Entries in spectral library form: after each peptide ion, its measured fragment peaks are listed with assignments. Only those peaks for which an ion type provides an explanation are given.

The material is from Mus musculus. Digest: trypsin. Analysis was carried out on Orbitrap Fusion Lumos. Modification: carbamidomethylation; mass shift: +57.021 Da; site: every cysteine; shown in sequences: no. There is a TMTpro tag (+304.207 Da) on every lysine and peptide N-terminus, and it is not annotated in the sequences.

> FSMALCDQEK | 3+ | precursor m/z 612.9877
- (120.080) 15.9 <immonium F>
- (244.092) 3.7 <internal-DQ>
- (274.121) 2.6 <internal-LC>
- (276.064) 11.8 <internal-CD>
- (305.214) 21.5 <intact tag>
- (404.123) 4.1 <internal-CDQ>
- (424.288) 6.0 <a1>
- (451.319) 82.9 <y1>
- (452.282) 18.7 <b1>
- (511.319) 2.8 <a2>
- (521.305) 9.1 <b2-18>
- (539.314) 35.2 <b2>
- (562.351) 11.1 <y2-18>
- (580.362) 36.9 <y2>
- (642.360) 12.4 <a3>
- (652.344) 9.9 <b3-18>
- (670.354) 64.1 <b3>
- (690.410) 6.6 <y3-18>
- (691.395) 14.2 <y3-17>
- (708.420) 10.0 <y3>
- (713.396) 13.9 <a4>
- (741.391) 100.0 <b4>
- (823.446) 13.2 <y4>
- (826.479) 6.4 <a5>
- (854.475) 27.2 <b5>
- (983.476) 5.0 <y5>
- (1129.531) 2.7 <b7>
Reliability: 99%

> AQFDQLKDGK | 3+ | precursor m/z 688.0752
- (120.080) 22.3 <immonium F>
- (305.214) 97.1 <intact tag>
- (348.256) 16.7 <a1>
- (376.251) 29.9 <b1>
- (451.319) 100.0 <y1>
- (504.309) 17.6 <b2>
- (508.340) 78.3 <y2>
- (623.367) 41.5 <y3>
- (651.375) 7.5 <b3>
- (766.404) 42.3 <b4>
- (777.939) 8.3 <b8^2>
- (866.473) 7.8 <a5>
- (894.462) 21.9 <b5>
- (1007.545) 11.2 <b6>
Reliability: 99%

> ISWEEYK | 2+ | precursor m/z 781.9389
- (136.075) 25.4 <immonium Y>
- (159.091) 11.3 <immonium W>
- (305.214) 100.0 <intact tag>
- (390.303) 69.8 <a1>
- (418.297) 92.9 <b1>
- (451.319) 84.3 <y1>
- (477.335) 6.5 <a2>
- (505.330) 46.5 <b2>
- (532.205) 6.9 <internal-SWEE>
- (614.384) 27.0 <y2>
- (663.412) 7.4 <a3>
- (691.407) 6.4 <b3>
- (725.413) 5.3 <y3-18>
- (743.424) 18.5 <y3>
- (792.461) 5.9 <a4>
- (820.451) 17.8 <b4>
- (872.466) 18.9 <y4>
- (921.496) 5.8 <a5>
- (949.491) 18.9 <b5>
- (1058.543) 6.9 <y5>
- (1112.553) 7.3 <b6>
Reliability: 99%

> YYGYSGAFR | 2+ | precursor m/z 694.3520
- (112.086) 11.2 <immonium R-17>
- (120.080) 60.5 <immonium F>
- (136.075) 100.0 <immonium Y>
- (158.092) 41.3 <y1-17>
- (175.118) 87.3 <y1>
- (216.097) 14.0 <internal-SGA>
- (305.160) 54.9 <y2-17>
- (305.213) 47.5 <intact tag>
- (308.123) 13.6 <internal-GYS>
- (322.186) 15.6 <y2>
- (384.154) 12.2 <internal-YGY>
- (433.218) 14.4 <y4-17>
- (440.281) 30.7 <a1>
- (450.244) 14.4 <y4>
- (468.276) 58.6 <b1>
- (520.249) 12.4 <y5-17>
- (537.276) 19.3 <y5>
- (631.339) 17.5 <b2>
- (688.360) 45.7 <b3>
- (740.334) 10.1 <y7-17>
- (757.360) 16.8 <y7>
- (823.426) 9.9 <a4>
- (851.422) 14.4 <b4>
- (903.397) 10.9 <y8-17>
- (920.421) 27.3 <y8>
- (995.475) 14.6 <b6>
- (1066.515) 10.5 <b7>
Reliability: 99%